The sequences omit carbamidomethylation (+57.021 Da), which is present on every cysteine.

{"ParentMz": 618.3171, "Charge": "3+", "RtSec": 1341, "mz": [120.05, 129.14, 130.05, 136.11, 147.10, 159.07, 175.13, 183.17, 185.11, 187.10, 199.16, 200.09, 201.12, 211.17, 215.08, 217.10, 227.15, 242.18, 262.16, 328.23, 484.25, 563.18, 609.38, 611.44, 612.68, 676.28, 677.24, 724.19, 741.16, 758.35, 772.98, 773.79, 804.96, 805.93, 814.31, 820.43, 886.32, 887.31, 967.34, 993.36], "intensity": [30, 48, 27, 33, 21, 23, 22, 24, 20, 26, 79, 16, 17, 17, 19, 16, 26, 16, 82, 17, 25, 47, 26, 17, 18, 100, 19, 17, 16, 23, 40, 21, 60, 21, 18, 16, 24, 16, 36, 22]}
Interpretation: LIQM(ox)VHDNPILWDSR [very likely]
Modified residues: oxidation on M4
Calculated monoisotopic mass: 1851.9302 Da
Mass error: -0.4 ppm
Share of listed intensity explained: 50%
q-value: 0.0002
Protein: Mesoderm-expressed 2, isoform B (Mes2, Q9VNP3)
Order not shown by the fragments: Q3-N8, P9-I10, W12-D13
Marked peaks: 175.13 y(1) +R; 262.16 y(2) +S; 563.18 y(4) +WD; 676.28 y(5) +L; 886.32 y(7) +PI; 814.31 y(13)++; 227.15 b(2) +LI; 967.34 b(8); 804.96 y(13)-H2O++; 199.16 a(2); 484.25 b(8)++ or b(4)-H2O; 159.07 immonium W; 677.24 y(5) M+1; 887.31 y(7) M+1

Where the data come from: Species in the dataset: Drosophila melanogaster and Homo sapiens. The proteins were cleaved with trypsin. Mass spectrometer used: Orbitrap Fusion. Fragments were measured at unit resolution, so match them within 0.5 m/z.